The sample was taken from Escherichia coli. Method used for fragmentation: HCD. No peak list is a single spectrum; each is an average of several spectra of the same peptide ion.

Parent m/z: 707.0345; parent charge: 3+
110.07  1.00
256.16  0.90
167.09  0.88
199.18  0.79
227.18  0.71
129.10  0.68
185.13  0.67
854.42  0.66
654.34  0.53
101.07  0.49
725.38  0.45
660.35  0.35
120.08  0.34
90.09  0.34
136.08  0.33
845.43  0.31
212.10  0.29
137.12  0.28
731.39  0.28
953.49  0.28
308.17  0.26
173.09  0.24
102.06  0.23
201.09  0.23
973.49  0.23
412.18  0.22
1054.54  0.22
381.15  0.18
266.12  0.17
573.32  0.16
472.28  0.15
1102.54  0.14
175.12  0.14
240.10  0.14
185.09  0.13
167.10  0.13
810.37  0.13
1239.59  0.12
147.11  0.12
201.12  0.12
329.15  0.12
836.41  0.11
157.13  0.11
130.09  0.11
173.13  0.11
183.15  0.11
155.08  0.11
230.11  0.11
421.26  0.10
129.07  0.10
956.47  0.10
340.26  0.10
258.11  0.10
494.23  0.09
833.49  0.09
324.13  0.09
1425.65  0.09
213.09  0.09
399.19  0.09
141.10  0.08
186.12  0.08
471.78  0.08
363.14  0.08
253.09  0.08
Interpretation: ILILH(+57.02)ADHEQNASTSTVR(+57.02) (confidence 45%) or ILILHAD(+57.02)HEQNASTSTVR(+57.02) (confidence 5%) or ILILHADH(+57.02)EQNASTSTVR(+57.02) (confidence 5%)
Peaks accounted for (first sequence):
101.07: imm. Q
102.06: imm. E
110.07: imm. H
199.18: a2+
227.18: b2+
340.26: b3+
833.49: b7+